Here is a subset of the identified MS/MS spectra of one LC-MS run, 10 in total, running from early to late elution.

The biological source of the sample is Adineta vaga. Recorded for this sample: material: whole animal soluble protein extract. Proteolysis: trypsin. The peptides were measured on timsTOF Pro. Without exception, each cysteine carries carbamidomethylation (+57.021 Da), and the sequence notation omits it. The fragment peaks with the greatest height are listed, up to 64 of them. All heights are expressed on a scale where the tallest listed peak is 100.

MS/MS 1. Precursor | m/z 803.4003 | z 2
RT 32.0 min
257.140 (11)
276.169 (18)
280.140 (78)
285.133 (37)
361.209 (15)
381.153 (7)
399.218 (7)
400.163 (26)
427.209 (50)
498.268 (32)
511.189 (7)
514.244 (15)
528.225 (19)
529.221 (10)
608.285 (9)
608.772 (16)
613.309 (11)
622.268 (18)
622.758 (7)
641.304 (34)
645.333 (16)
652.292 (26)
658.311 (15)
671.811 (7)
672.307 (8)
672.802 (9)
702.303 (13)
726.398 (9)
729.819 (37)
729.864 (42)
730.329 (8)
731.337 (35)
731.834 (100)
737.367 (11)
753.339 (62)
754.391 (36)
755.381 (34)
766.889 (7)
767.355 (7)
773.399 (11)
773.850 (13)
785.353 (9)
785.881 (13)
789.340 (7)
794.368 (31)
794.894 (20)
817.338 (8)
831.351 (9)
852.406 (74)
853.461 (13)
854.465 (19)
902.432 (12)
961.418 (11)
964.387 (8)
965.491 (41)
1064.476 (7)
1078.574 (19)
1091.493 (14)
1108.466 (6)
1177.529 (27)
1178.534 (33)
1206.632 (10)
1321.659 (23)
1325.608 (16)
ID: FHDQLIVTSSSDTR (firm)
Fragment assignments:
- y(2)+, 276.169
- y(6)+, 652.292
- y(7)+, 753.339
- y(8)+, 852.406
- y(9)+, 965.491
- y(10)+, 1078.574
- y(11)+, 1206.632
- y(12)+, 1321.659
- y(13)++, 729.864
- b(2)+, 285.133
- b(3)+, 400.163
- b(4)+, 528.225
- b(5)+, 641.304
- b(6)+, 754.391
- b(7)+, 853.461
- b(4)-NH3+, 511.189
- b(6)-NH3+, 737.367
- a(2)+, 257.140
- a(5)+, 613.309
- a(6)+, 726.398
- precursor-NH3++, 794.894
- internal HDQ, 381.153

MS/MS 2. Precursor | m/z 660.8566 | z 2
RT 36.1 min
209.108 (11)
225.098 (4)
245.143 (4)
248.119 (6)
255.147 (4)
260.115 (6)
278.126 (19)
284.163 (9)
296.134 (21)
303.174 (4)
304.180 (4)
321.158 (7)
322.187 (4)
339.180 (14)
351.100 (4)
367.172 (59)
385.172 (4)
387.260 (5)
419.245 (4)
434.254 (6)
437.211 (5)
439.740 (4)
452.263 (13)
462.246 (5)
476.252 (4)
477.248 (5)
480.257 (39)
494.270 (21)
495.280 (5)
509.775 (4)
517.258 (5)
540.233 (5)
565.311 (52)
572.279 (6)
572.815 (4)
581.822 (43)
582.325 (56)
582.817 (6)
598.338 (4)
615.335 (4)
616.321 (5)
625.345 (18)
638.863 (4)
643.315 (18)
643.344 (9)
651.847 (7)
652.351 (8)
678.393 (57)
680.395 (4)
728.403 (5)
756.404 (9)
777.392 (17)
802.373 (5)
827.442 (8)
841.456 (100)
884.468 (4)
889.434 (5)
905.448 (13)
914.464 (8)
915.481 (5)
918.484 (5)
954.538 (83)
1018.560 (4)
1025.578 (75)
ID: ASHALYLAGVYR (firm)
Fragment assignments:
- y(4)+, 494.270
- y(5)+, 565.311
- y(6)+, 678.393
- y(7)+, 841.456
- y(8)+, 954.538
- y(9)+, 1025.578
- y(10)++, 581.822
- y(11)++, 625.345
- b(3)+, 296.134
- b(4)+, 367.172
- b(5)+, 480.257
- b(6)+, 643.315
- b(7)+, 756.404
- b(8)+, 827.442
- b(9)+, 884.468
- y(2)-NH3+, 321.158
- y(4)-NH3+, 477.248
- b(3)-H2O+, 278.126
- b(5)-H2O+, 462.246
- a(4)+, 339.180
- a(5)+, 452.263
- precursor-H2O++, 651.847
- precursor-NH3++, 652.351
- internal SH, 225.098
- internal HAL, 322.187
- y(10)++ iso1, 582.325

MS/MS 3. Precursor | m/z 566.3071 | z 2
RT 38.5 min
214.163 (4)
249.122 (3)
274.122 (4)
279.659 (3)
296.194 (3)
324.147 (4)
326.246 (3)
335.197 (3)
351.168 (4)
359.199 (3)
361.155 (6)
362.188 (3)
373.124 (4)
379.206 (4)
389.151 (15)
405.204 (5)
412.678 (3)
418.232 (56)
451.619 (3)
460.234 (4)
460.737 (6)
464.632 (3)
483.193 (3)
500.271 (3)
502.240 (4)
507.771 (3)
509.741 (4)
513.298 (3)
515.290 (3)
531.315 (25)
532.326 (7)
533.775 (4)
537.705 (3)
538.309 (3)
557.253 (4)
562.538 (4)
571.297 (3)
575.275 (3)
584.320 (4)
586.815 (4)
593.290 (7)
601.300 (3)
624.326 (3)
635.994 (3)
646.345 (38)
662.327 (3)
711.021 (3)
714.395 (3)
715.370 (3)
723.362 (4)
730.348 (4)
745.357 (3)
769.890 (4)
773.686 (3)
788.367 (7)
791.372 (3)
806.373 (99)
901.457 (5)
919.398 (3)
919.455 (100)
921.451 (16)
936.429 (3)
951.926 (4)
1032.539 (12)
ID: VIICDLPSSK (firm)
Fragment assignments:
- y(4)+, 418.232
- y(5)+, 531.315
- y(6)+, 646.345
- y(7)+, 806.373
- y(8)+, 919.455
- y(8)++, 460.234
- y(9)+, 1032.539
- b(3)+, 326.246
- b(5)+, 601.300
- b(6)+, 714.395
- y(5)-H2O+, 513.298
- y(7)-H2O+, 788.367
- y(8)-H2O+, 901.457
- y(9)-H2O++, 507.771
- internal IC, 274.122
- internal ICD, 389.151

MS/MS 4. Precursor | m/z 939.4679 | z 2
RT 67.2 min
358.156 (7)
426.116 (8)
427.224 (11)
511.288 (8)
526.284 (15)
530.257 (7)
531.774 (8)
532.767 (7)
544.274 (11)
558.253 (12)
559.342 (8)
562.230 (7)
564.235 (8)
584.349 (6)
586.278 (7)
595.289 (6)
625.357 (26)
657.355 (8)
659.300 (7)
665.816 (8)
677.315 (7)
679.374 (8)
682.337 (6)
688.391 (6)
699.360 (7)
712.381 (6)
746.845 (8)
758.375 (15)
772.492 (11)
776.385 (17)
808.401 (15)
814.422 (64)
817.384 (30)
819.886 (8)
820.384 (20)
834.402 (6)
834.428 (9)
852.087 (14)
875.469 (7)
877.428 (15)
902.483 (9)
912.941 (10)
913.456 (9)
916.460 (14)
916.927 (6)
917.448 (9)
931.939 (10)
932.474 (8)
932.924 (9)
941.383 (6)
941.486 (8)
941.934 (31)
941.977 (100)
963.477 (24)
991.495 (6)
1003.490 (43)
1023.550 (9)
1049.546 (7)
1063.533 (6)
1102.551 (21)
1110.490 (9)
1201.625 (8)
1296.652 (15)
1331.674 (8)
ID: SYPSIEVVSVCGGDALPK (good)
Fragment assignments:
- y(7)+, 657.355
- y(8)+, 817.384
- y(9)+, 916.460
- y(10)+, 1003.490
- y(11)+, 1102.551
- y(12)+, 1201.625
- y(16)++, 814.422
- b(6)+, 677.315
- b(7)+, 776.385
- y(5)-NH3+, 526.284
- b(5)-H2O+, 530.257
- b(6)-H2O+, 659.300
- b(7)-H2O+, 758.375
- internal PSIEVV, 625.357

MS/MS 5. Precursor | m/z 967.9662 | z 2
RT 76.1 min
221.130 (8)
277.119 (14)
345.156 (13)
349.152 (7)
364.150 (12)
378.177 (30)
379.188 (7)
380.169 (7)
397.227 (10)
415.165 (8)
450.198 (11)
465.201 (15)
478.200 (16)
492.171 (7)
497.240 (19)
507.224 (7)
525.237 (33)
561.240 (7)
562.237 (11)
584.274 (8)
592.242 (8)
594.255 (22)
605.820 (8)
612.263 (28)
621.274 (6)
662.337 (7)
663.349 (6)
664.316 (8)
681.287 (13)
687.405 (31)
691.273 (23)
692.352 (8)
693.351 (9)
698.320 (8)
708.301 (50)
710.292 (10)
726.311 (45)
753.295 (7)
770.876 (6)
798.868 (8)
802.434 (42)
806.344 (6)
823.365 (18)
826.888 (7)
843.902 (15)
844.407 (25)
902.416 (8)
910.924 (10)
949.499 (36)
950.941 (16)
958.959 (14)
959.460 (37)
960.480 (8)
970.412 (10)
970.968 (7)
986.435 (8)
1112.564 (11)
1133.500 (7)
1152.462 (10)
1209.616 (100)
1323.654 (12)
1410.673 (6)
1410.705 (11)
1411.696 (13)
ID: FTFDTNPYFDNDVIVK (good)
Fragment assignments:
- y(6)+, 687.405
- y(7)+, 802.434
- y(8)+, 949.499
- y(9)+, 1112.564
- y(10)+, 1209.616
- y(11)+, 1323.654
- y(11)++, 662.337
- y(14)++, 843.902
- b(5)+, 612.263
- b(6)+, 726.311
- b(7)+, 823.365
- b(8)+, 986.435
- b(9)+, 1133.500
- b(3)-H2O+, 378.177
- b(5)-H2O+, 594.255
- b(6)-H2O+, 708.301
- b(7)-NH3+, 806.344
- a(2)+, 221.130
- a(5)+, 584.274
- a(6)+, 698.320
- precursor-H2O++, 958.959
- precursor-NH3++, 959.460
- internal TFD, 364.150
- internal TFDT, 465.201
- internal FDND, 492.171
- y(14)++ iso1, 844.407

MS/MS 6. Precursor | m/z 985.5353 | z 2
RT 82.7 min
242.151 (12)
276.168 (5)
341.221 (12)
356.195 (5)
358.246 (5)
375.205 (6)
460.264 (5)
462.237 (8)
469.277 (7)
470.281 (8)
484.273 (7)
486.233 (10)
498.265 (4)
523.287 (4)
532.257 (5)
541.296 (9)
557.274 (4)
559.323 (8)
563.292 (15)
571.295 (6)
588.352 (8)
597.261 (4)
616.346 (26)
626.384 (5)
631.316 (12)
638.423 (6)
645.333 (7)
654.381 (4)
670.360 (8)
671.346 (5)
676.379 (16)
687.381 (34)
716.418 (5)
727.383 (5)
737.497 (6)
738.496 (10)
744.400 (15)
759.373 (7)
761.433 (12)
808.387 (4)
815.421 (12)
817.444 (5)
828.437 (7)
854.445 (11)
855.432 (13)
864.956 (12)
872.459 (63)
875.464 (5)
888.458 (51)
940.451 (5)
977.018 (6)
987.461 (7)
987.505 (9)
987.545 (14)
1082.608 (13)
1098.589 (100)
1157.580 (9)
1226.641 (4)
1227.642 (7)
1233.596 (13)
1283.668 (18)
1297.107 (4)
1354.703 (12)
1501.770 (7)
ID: LQVQFAGQPLPDITWTR (firm)
Fragment assignments:
- y(2)+, 276.168
- y(3)+, 462.237
- y(4)+, 563.292
- y(5)+, 676.379
- y(7)+, 888.458
- y(9)+, 1098.589
- y(10)+, 1226.641
- y(11)+, 1283.668
- y(12)+, 1354.703
- y(13)+, 1501.770
- y(14)++, 815.421
- y(15)++, 864.956
- b(2)+, 242.151
- b(3)+, 341.221
- b(4)+, 469.277
- b(5)+, 616.346
- b(6)+, 687.381
- b(7)+, 744.400
- b(8)+, 872.459
- b(10)+, 1082.608
- y(9)-NH3++, 541.296
- b(6)-NH3+, 670.360
- b(7)-NH3+, 727.383
- b(8)-H2O+, 854.445
- b(8)-NH3+, 855.432
- a(5)+, 588.352
- precursor-NH3++, 977.018
- internal VQF, 375.205

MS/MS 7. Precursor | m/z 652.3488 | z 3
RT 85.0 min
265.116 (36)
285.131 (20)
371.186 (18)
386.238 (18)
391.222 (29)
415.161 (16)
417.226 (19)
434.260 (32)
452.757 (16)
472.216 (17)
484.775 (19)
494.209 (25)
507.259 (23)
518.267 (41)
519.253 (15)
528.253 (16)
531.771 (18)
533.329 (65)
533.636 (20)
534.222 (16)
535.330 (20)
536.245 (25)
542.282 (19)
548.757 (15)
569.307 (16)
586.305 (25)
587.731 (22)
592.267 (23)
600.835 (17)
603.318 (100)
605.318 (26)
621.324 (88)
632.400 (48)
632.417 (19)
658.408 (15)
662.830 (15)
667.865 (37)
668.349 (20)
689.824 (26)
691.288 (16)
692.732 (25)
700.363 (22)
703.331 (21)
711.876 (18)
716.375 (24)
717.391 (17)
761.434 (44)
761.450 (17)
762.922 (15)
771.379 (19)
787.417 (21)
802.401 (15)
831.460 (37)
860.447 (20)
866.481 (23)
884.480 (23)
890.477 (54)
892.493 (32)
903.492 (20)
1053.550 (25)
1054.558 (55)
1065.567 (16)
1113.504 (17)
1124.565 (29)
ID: TVGSYLPLAYEEVVSTVK (good)
Fragment assignments:
- y(4)+, 434.260
- y(5)+, 533.329
- y(6)+, 632.400
- y(7)+, 761.434
- y(8)+, 890.477
- y(9)+, 1053.550
- y(10)+, 1124.565
- y(12)++, 667.865
- b(6)+, 621.324
- b(8)+, 831.460
- b(10)+, 1065.567
- y(4)-NH3+, 417.226
- y(9)-H2O++, 518.267
- b(6)-H2O+, 603.318
- b(7)-H2O+, 700.363
- b(9)-H2O+, 884.480
- internal PLAYEE, 703.331

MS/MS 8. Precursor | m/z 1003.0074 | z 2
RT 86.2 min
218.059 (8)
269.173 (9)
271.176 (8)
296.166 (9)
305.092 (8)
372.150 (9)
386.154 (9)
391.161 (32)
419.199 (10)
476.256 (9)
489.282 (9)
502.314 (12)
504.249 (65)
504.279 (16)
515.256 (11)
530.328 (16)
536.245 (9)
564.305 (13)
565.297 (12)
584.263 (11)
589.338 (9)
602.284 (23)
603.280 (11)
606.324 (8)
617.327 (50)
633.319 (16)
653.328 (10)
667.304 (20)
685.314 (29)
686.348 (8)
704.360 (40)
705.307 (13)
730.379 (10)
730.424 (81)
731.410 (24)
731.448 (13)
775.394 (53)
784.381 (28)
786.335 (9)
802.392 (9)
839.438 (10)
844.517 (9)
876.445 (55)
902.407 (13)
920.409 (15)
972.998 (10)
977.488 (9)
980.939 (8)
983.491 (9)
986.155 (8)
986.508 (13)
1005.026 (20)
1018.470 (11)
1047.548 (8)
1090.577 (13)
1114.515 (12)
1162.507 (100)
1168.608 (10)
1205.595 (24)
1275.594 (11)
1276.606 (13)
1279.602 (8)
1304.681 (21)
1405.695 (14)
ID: DFQLLILPYPGCEHFR (good)
Fragment assignments:
- y(7)+, 902.407
- y(9)+, 1162.507
- y(10)+, 1275.594
- b(3)+, 391.161
- b(4)+, 504.249
- b(5)+, 617.327
- b(6)+, 730.424
- a(5)+, 589.338
- y(10)+ iso1, 1276.606

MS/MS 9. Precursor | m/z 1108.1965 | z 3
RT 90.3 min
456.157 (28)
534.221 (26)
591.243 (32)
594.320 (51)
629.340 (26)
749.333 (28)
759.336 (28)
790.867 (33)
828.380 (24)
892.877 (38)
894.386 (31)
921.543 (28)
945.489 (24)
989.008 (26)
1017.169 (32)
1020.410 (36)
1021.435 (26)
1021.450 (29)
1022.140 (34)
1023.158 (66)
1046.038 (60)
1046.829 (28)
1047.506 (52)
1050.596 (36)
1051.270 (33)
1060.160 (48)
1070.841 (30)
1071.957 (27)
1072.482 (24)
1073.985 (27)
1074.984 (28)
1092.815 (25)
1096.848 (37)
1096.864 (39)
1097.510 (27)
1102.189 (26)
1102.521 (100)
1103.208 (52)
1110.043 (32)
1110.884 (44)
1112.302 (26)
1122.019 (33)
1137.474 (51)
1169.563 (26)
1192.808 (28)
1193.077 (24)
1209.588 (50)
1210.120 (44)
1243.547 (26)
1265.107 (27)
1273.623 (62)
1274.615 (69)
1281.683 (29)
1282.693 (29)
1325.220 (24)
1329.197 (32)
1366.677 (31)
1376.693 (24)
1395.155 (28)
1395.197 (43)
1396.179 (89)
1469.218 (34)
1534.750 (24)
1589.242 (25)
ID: DAAEFGWQNVDNGKHDWATMQTLIGNYIK (good)
Fragment assignments:
- y(5)+, 594.320
- y(8)+, 921.543
- y(11)+, 1281.683
- y(21)++, 1209.588
- y(22)++, 1273.623
- y(23)++, 1366.677
- y(24)++, 1395.197
- b(5)+, 534.221
- b(6)+, 591.243
- b(16)++, 892.877
- b(18)++, 1021.450
- b(19)++, 1071.957
- b(20)++, 1137.474
- y(22)-NH3++, 1265.107
- b(22)-NH3++, 1243.547
- precursor-H2O+++, 1102.189
- precursor-NH3+++, 1102.521
- y(11)+ iso1, 1282.693

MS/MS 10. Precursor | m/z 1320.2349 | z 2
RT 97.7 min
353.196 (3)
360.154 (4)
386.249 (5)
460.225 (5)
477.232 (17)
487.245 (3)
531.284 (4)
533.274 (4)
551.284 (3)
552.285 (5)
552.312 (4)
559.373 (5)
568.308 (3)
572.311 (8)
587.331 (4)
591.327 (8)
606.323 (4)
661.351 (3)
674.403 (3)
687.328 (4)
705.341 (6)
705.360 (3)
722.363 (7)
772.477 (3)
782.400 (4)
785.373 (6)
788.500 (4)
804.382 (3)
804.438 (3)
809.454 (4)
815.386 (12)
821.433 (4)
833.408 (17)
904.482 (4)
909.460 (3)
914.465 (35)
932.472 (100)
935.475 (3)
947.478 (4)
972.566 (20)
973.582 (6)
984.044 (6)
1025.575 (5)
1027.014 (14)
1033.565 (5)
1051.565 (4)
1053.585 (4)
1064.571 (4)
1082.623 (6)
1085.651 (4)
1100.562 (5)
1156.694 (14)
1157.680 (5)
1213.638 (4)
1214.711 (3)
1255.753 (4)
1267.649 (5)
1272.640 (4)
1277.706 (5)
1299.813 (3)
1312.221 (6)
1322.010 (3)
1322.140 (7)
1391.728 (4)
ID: EFTVLDQVPAGNIVAIGQLDSLVLK (firm)
Fragment assignments:
- y(5)+, 559.373
- y(6)+, 674.403
- y(9)+, 972.566
- y(10)+, 1085.651
- y(11)+, 1156.694
- y(12)+, 1255.753
- y(20)++, 1025.575
- b(4)+, 477.232
- b(6)+, 705.341
- b(7)+, 833.408
- b(8)+, 932.472
- b(10)+, 1100.562
- b(3)-H2O+, 360.154
- b(5)-H2O+, 572.311
- b(6)-H2O+, 687.328
- b(7)-H2O+, 815.386
- b(8)-H2O+, 914.465
- internal PAGNIV, 552.312